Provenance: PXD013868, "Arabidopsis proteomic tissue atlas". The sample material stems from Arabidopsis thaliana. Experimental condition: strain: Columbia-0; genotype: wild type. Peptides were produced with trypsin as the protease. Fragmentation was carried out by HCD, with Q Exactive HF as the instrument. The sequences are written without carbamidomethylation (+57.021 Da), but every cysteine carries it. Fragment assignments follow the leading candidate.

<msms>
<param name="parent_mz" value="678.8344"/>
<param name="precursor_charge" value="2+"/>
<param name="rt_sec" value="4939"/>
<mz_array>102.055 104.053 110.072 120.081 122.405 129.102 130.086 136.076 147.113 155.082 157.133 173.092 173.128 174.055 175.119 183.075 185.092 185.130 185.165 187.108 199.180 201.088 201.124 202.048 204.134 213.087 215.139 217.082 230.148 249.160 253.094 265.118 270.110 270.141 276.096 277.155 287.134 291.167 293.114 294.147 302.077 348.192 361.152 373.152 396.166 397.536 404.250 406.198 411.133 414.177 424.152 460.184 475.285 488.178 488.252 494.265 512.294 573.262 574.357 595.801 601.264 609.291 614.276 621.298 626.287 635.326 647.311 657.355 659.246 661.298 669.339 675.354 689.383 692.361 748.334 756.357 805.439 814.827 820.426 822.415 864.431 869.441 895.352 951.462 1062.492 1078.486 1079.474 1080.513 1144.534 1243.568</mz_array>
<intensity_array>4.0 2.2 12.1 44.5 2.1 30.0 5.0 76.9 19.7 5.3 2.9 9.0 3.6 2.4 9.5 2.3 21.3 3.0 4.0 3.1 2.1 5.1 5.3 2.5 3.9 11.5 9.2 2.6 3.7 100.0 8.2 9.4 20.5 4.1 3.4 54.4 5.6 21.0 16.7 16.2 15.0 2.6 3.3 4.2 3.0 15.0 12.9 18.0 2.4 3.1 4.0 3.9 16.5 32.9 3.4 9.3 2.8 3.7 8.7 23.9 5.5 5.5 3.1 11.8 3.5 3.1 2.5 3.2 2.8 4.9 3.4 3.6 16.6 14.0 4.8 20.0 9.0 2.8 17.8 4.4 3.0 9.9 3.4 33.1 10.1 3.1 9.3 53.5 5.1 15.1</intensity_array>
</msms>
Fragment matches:
- y1, 147.113
- y2, 204.134
- y3, 291.167
- y4, 404.250
- y5, 475.285
- y6, 574.357
- y7, 689.383
- y8, 820.426
- y9, 951.462
- y10, 1080.513
- y11, 1243.568
- b2, 277.155
- b3, 406.198
- y1-H2O, 129.102
- y1-NH3, 130.086
- y2-NH3, 187.108
- y10-H2O, 1062.492
- a2, 249.160
- internal AL-CO, 157.133
- internal LS-CO, 173.128
- internal AL, 185.130
- internal LS, 201.124
- internal YE-CO, 265.118
- internal YE, 293.114
- internal YEM, 424.152
- imm(E), 102.055
- imm(M), 104.053
- imm(Y), 136.076
Possible sequences:
1) IYEMMDVALSGK: 90%
Intensity explained: 54%
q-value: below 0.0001
Order not fixed by the main ion series: none